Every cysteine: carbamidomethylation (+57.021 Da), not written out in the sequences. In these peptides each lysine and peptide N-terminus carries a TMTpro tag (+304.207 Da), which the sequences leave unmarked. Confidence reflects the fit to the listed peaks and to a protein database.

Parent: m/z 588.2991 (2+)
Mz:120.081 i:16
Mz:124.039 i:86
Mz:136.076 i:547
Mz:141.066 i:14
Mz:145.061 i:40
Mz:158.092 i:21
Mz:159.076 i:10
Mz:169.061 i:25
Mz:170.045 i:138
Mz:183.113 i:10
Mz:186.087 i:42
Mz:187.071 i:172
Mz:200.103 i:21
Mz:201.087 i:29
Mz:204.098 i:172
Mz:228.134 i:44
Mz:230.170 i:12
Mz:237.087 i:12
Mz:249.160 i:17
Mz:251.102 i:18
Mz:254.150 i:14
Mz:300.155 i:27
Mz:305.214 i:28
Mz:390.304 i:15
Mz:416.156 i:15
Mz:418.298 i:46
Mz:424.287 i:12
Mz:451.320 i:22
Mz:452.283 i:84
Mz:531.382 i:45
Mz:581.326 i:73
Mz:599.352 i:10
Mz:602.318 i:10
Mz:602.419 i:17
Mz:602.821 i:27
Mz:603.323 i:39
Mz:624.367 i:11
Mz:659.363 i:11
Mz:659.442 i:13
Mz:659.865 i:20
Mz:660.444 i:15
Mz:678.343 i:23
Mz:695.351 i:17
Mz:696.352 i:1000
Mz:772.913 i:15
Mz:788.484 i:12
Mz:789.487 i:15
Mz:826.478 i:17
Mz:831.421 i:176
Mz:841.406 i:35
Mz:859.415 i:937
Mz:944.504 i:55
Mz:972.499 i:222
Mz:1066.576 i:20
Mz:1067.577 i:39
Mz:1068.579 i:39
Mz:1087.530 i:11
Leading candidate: FEDYLNA, strong
Modifications: only the fixed ones
Explained intensity: 79%
Bonds covered: 5 of 6
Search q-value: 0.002
Organism: Mus musculus
Neutral mass: 1174.584 Da
Specificity: one end was not made by the enzyme
Order not shown by the fragments: N6-A7
Fragment annotation: imm. F = 120.081 | imm. Y = 136.076 | y2-H2O = 186.087 | y2-NH3 = 187.071 | y2 = 204.098 | int LN = 228.134 | y3-NH3 = 300.155 | whole tag = 305.214 | a1 = 424.287 | b1 = 452.283 | b2 = 581.326 | b3-H2O = 678.343 | b3 = 696.352 | a4 = 831.421 | b4-H2O = 841.406 | b4 = 859.415 | a5 = 944.504 | b5 = 972.499

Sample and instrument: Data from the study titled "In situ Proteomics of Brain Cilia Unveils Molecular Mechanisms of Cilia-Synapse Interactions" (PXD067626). In terms of species, the sample is from Mus musculus. Proteolysis: trypsin. Spectra were acquired by HCD fragmentation.